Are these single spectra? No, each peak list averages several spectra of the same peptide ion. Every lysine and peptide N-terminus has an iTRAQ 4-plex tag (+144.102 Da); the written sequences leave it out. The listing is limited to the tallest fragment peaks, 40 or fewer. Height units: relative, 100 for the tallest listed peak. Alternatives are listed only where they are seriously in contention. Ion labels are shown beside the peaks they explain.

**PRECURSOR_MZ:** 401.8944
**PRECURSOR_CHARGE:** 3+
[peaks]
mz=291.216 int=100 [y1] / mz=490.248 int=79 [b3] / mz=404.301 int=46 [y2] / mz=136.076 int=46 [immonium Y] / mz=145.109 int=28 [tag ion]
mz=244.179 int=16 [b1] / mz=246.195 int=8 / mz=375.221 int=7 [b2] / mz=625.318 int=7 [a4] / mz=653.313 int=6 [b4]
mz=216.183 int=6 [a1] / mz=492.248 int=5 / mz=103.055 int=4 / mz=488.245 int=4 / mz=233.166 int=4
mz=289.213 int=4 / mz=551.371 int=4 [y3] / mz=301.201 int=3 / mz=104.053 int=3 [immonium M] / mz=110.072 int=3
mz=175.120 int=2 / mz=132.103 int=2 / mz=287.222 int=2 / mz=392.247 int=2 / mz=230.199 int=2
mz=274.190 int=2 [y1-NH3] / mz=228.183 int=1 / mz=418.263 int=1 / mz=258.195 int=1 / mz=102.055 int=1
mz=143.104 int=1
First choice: VMDYFIK - 99%
Mods: only the fixed ones | Formula: C52[13C]6H90N10[15N]2O13S | Intensity explained: 87% | Bond coverage: 6 of 6

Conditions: This sample is of Plasmodium falciparum origin. The spectra were recorded with HCD fragmentation.